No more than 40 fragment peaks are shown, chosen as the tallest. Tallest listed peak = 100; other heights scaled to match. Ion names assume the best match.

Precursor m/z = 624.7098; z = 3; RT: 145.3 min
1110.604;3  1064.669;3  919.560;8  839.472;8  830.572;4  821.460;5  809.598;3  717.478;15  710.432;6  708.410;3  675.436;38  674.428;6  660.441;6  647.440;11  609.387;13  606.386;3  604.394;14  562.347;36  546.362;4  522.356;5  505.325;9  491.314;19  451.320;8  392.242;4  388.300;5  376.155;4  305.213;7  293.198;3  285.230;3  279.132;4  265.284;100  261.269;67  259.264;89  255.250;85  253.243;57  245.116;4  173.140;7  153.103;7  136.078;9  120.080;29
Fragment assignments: b2 = 491.314 | b4 = 717.478 | b3 = 604.394 | Y immonium = 136.078 | cleaved tag = 305.213 | b5 = 830.572 | b1 = 392.242 | y3 = 376.155 | b7 = 1064.669
Hits:
- [+304.2071]-SVLLLAYK[+304.2071]PME, probability 80%
- another sequence or form, probability 20%

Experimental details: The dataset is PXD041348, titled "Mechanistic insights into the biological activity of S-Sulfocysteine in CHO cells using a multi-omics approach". The sample comes from Cricetulus griseus. Proteolysis was carried out with trypsin. MS/MS acquired on timsTOF Pro.